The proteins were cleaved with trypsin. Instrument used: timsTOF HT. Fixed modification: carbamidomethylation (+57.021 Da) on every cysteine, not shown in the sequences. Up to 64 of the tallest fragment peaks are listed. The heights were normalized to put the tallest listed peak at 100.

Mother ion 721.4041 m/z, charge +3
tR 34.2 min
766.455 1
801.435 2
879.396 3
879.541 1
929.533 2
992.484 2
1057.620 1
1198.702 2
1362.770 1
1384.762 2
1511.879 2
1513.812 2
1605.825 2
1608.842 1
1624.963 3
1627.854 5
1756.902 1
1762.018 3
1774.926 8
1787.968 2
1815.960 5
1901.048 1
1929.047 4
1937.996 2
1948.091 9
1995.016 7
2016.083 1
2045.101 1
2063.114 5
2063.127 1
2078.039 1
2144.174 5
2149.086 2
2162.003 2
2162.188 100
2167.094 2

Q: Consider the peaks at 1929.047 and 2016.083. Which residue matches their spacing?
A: Gap 87.036: serine (S), residue mass 87.032.

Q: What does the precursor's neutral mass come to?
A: Neutral mass = 3 × (m/z − 1.00728) = 2161.190 Da.

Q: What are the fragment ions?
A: y7 (801.435), b8 (879.396), y8 (929.533), b9 (992.484), y9 (1057.620), y13 (1511.879), b14 (1605.825), y14 (1624.963), y15 (1762.018), a16 (1787.968), b16 (1815.960), a17 (1901.048), b17 (1929.047), y17 (1948.091), b18 (2016.083), y18-H2O (2045.101), y18 (2063.114), p (2162.188)

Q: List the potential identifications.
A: {"VDADHINNLIKKDEPIISK": "99%"}

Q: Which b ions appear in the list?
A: b8, b9, b14, b16, b17 and b18.